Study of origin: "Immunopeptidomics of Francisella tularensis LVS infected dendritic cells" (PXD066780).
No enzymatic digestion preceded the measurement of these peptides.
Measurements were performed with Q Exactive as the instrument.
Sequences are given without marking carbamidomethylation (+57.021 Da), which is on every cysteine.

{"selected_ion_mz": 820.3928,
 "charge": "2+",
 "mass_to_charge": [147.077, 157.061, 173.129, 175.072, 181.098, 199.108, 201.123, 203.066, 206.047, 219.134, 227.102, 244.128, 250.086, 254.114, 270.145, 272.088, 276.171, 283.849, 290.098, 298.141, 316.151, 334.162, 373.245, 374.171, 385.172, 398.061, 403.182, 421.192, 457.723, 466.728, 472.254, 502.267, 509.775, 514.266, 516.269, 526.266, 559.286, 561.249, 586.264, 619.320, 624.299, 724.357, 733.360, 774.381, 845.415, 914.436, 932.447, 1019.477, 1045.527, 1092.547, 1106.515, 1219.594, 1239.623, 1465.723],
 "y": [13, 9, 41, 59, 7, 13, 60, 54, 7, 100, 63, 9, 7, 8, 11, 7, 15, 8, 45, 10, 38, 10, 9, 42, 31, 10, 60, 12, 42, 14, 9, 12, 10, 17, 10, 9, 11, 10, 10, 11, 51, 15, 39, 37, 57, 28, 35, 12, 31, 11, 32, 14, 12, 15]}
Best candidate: SSPEFKGSQASLSDSL
How sure: 0.99
Mods: none
Calculated mass: 1638.7737 Da
Mass error: -1.6 ppm
Share of listed intensity explained: 61%
Bonds covered: 9 of 15
Organism: Mus musculus
Precursor neutral mass: 1638.771 Da
Order not shown by the fragments: P3-E4, K6-G7, S8-A10, S15-L16
Identified fragments:
y(2) 219.134
y(3) 334.162
y(4) 421.192
y(11) 1092.547
y(12) 1239.623
y(14) 1465.723
b(2) 175.072
b(7) 733.360
b(10) 1019.477
b(11) 1106.515
b(12) 1219.594
y(2)-18 201.123
y(3)-18 316.151
y(4)-18 403.182
y(5)-18 516.269
y(14)-18(2+) 724.357
b(2)-18 157.061
b(3)-18 254.114
a(2) 147.077
a(3) 244.128
int(PE-28) 199.108
int(SD) 203.066
int(PE) 227.102
int(SDS-18) 272.088
int(FK) 276.171
int(SDS) 290.098
int(PEF) 374.171
int(PEFK) 502.267
int(PEFKG) 559.286